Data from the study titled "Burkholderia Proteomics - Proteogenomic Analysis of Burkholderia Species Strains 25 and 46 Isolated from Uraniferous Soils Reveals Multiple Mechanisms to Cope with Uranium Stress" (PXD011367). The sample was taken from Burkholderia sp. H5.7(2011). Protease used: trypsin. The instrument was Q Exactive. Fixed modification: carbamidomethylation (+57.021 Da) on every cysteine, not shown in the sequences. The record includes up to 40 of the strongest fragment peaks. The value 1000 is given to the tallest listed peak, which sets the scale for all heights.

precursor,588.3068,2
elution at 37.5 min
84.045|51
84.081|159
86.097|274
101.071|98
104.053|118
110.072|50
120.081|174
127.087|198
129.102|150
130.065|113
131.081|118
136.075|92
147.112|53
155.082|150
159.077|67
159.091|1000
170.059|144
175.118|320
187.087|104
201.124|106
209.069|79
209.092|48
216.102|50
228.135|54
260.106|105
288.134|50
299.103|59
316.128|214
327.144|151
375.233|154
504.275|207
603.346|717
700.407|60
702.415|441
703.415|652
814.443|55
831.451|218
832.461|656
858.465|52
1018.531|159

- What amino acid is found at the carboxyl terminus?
  R (arginine).

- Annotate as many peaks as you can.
  175.118 is y1, 375.233 is y3, 504.275 is y4, 603.346 is y5, 702.415 is y6, 831.451 is y7, 159.077 is b2, 814.443 is y7-NH3, 327.144 is b3-H2O, 131.081 is a2, 201.124 is internal TV, 288.134 is internal TW, 316.128 is internal WE, 84.045 is immonium E-H2O, 159.091 is immonium W

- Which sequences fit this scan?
  GTWEVVETVR (0.99)

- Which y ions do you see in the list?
  y1, y3, y4, y5, y6 and y7.

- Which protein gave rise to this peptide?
  Cupin (VL15_35660, A0A0J5WE42, Burkholderia cepacia), residues 99 to 108; it is shared, with other genes numbering 6.

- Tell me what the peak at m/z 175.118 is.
  m/z 175.118 = y1; the last residue (R), charge 1+.

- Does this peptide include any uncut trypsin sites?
  Count: 0.